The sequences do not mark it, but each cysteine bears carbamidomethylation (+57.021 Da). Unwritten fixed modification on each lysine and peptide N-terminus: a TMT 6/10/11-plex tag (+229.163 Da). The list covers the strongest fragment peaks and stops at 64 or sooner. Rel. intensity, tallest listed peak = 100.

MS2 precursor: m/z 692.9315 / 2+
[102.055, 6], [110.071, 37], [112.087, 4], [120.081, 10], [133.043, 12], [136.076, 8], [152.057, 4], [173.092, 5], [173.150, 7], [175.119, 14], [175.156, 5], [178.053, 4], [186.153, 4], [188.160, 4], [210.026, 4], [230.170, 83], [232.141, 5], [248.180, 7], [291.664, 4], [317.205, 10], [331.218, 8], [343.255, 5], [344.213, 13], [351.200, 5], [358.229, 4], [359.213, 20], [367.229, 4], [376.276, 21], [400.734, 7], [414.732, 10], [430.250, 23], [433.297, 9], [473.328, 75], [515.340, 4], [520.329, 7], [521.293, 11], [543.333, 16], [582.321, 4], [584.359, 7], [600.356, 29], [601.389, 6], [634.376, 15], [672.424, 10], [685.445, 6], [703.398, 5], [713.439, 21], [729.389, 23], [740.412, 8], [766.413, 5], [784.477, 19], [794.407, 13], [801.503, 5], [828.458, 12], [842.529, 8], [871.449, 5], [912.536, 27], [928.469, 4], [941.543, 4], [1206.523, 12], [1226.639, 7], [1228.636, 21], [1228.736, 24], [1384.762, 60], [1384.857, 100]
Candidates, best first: {"EALGIAQPK": 0.99}
Molecular formula: C57[13C]8H111N13[15N]2O17
Theoretical neutral mass: 1383.8491 Da
Error: -0.5 ppm
Cleavages seen: 8 of 8
Protein: 26S proteasome regulatory subunit 8 (PSMC5, P62195)
Position in protein: 176-184
Organism: Homo sapiens
Precursor neutral mass: 1383.848 Da
Order not shown by the fragments: none
Peak assignments: 102.06 is imm E, 230.17 is whole tag, 331.22 is a1, 359.21 is b1, 376.28 is y1, 430.25 is b2, 473.33 is y2, 515.34 is a3, 543.33 is b3, 584.36 is y3-NH3, 600.36 is b4, 601.39 is y3, 672.42 is y4, 685.45 is a5, 713.44 is b5, 784.48 is b6, 842.53 is y6, 912.54 is b7, 1384.86 is precursor

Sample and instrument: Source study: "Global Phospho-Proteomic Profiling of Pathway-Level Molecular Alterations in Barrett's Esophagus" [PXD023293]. Origin (species): Homo sapiens. Sample conditions: material: esophageal biopsy; multiplexed: Barrett's esophagus, paired adjacent normal and non-Barrett's control biopsies. Peptides were produced with trypsin as the protease. The instrument used was Q Exactive HF-X. These are deconvoluted peaks, so an ion of higher charge, the precursor included, can appear at its 1+ m/z.